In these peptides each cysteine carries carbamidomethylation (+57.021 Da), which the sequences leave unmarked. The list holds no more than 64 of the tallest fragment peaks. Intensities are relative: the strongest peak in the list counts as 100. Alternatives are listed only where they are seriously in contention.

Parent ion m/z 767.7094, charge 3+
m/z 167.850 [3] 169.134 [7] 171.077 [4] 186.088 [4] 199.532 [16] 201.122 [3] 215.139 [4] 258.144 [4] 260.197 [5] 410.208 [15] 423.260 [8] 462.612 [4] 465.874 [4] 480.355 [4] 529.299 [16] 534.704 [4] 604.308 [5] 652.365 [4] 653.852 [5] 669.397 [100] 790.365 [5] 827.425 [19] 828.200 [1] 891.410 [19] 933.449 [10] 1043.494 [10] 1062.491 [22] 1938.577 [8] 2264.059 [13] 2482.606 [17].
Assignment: RQYNLSGNEPVTDPSNPGDIK
Chance of being right: 90%
Formula: C97H153N29O36
Monoisotopic mass: 2300.1033 Da
Error: +1.3 ppm
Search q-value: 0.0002
From protein: Putative bcl2-associated athanogene (A0A3Q0KBW1)
Residues: 64-84
Measured neutral mass: 2300.106 Da
Fragment matches:
b9 1062.491
y8 827.425
y5 529.299
b7^2+ 410.208
b8 933.449
y10 1043.494
y2 260.197
LSG internal 258.144

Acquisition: The analysed material came from Schistosoma mansoni. Recorded for this sample: material: esophageal fragment; time: adult, 45 days after mouse infection. The protease used was trypsin.